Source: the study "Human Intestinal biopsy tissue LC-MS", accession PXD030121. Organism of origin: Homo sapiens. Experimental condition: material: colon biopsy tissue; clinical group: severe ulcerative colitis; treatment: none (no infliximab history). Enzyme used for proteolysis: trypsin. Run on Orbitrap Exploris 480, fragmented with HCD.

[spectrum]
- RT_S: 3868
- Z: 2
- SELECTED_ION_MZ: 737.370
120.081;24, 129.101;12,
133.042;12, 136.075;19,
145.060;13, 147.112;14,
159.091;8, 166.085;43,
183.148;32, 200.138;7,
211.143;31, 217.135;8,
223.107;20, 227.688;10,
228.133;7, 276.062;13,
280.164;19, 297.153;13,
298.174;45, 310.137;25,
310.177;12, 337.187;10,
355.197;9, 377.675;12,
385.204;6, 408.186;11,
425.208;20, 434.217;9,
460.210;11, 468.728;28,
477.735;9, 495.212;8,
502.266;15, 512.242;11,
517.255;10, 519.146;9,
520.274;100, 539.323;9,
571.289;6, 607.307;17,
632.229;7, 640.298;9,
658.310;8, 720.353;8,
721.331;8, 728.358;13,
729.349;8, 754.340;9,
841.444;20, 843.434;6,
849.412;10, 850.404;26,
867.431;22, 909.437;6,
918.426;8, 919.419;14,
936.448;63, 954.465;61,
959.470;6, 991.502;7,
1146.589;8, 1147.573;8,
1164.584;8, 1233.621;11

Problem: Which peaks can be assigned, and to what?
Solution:
| m/z | ion |
|---|---|
| 120.081 | Imm-F |
| 145.060 | SG internal |
| 166.085 | y1 |
| 183.148 | PL-CO internal |
| 200.138 | NL-CO internal |
| 211.143 | PL internal |
| 223.107 | y2 |
| 228.133 | NL internal |
| 280.164 | LSP-H2O internal |
| 297.153 | b3 |
| 298.174 | LSP internal |
| 310.137 | y3 |
| 355.197 | PLSG internal |
| 385.204 | SPLS internal |
| 408.186 | b4-NH3 |
| 425.208 | b4 |
| 495.212 | b5-NH3 |
| 502.266 | y5-H2O |
| 512.242 | b5 |
| 520.274 | y5 |
| 607.307 | y6 |
| 640.298 | b6 |
| 728.358 | prec-H2O 2+ |
| 754.340 | b7 |
| 849.412 | b8-H2O |
| 850.404 | b8-NH3 |
| 867.431 | b8 |
| 936.448 | b9-H2O |
| 954.465 | b9 |
| 1146.589 | b11-H2O |
| 1147.573 | b11-NH3 |
| 1164.584 | b11 |
| 1233.621 | b12-H2O |

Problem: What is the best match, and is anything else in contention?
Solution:
  QPAQSQNLSPLSGF 99%

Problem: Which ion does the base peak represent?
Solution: The ion y5 accounts for m/z 520.274: the last 5 residues (PLSGF), charge 1+.

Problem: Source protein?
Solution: Cingulin (CGN, Q9P2M7), residues 250 to 263.